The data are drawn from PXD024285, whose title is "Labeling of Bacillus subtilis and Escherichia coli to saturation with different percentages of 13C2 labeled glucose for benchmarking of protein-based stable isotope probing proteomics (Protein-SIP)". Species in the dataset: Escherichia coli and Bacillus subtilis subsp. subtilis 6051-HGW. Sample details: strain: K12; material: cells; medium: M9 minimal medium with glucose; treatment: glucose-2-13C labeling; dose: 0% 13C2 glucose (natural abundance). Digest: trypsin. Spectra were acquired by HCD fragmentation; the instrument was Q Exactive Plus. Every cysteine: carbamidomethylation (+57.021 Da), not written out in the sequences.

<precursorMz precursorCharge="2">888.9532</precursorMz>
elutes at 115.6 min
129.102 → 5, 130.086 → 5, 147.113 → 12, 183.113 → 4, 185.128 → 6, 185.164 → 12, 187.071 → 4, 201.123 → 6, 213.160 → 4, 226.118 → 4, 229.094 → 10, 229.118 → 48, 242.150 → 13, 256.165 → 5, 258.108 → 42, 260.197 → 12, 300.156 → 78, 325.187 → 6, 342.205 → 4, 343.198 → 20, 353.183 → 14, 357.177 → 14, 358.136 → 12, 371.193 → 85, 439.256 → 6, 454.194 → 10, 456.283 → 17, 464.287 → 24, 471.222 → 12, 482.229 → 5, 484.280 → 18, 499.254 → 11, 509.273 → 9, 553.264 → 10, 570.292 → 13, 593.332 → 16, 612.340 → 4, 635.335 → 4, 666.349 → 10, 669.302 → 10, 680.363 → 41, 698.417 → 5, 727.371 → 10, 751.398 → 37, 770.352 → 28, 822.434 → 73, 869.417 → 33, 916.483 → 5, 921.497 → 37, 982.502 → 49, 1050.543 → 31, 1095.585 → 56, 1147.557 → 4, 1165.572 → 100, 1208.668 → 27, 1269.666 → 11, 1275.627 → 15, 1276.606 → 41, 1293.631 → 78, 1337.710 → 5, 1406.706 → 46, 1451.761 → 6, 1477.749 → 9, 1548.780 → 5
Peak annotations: 129.102 (y1-H2O), 130.086 (y1-NH3), 147.113 (y1), 185.128 (internal AL), 187.071 (internal DA), 201.123 (a2), 229.118 (b2), 242.150 (internal LQ), 256.165 (internal AAL), 258.108 (internal DAA), 260.197 (y2), 300.156 (b3), 343.198 (a4), 353.183 (b4-H2O), 357.177 (internal LQD), 371.193 (b4), 456.283 (a5), 464.287 (y4), 484.280 (b5), 593.332 (y5), 612.340 (b6), 680.363 (y6), 727.371 (b7), 751.398 (y7), 822.434 (y8), 921.497 (y9), 1050.543 (y10), 1147.557 (y11-H2O), 1165.572 (y11), 1275.627 (y12-H2O), 1276.606 (y12-NH3), 1293.631 (y12), 1406.706 (y13), 1477.749 (y14), 1548.780 (y15)
Candidate: LDAALQDEVAASEGFLK - high
Mods: none; Monoisotopic mass: 1775.8941 Da; Matched intensity: 72%; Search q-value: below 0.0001; Protein: Lysine/arginine/ornithine-binding periplasmic protein (argT, P09551); Location: 177-193; Protein's organism: Escherichia coli; Neutral mass: 1775.892 Da; Residues whose order the peaks leave open: L1-D2, G14-F15
Likely interfering peptide: VLNNEIILVTCGSAFK, charge 2, m/z 889.48; its peaks: 213.160 (b2), 509.273 (y5), 570.292 (b5), 669.302 (y6), 770.352 (y7), 869.417 (y8), 982.502 (y9), 1095.585 (y10), 1208.668 (y11), 1337.710 (y12), 1451.761 (y13)